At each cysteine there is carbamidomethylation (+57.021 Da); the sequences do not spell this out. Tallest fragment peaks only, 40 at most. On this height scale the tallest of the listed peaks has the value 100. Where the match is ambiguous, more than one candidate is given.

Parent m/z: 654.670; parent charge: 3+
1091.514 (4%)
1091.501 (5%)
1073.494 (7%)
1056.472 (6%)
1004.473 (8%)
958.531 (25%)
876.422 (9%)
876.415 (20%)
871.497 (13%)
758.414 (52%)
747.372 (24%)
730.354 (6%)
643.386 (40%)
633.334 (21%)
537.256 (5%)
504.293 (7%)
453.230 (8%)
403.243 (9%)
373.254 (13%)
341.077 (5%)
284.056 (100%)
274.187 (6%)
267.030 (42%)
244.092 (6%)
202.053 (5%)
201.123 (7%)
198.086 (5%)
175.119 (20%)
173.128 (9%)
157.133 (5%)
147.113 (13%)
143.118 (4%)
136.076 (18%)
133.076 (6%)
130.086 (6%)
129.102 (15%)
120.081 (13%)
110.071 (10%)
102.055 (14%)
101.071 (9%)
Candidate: RVFTENEQSLDGNVVVR (high, 99%)
Formula: C83H136N26O29
Monoisotopic mass: 1960.9967 Da
Bonds covered: 12 of 16
Protein match: Neural cell adhesion molecule 1a isoform X3 (ncam1a, A0AB32TG64)
Location: 340-356
Peak annotations: y1 at 175.119 | y2 at 274.187 | y3 at 373.254 | y6 at 643.386 | y7 at 758.414 | y8 at 871.497 | y9 at 958.531 | b3 at 403.243 | b4 at 504.293 | b5 at 633.334 | b6 at 747.372 | b7 at 876.422 | b8 at 1004.473 | b9 at 1091.514 | b2-NH3^2+ at 120.081 | b6-NH3 at 730.354 | b9-H2O at 1073.494 | b9-H2O^2+ at 537.256 | int. SL-CO at 173.128 | int. SL at 201.123 | int. EN at 244.092 | imm Q at 101.071 | imm E at 102.055

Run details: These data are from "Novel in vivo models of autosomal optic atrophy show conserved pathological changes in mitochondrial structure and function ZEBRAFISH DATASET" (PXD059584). Material from Danio rerio was analysed. The study tests how loss of Opa1, the gene behind autosomal optic atrophy, affects mitochondrial proteins in vivo, using zebrafish opa1 crispant larvae. Heads of opa1 crispant and buffer-injected control larvae at about 123 hours post fertilisation were compared by label-free proteomics. Sample conditions: material: larval heads. The protease used was trypsin. Spectrometer: Q Exactive. Where isotope peaks gave a fragment's charge, it was converted to its singly charged m/z.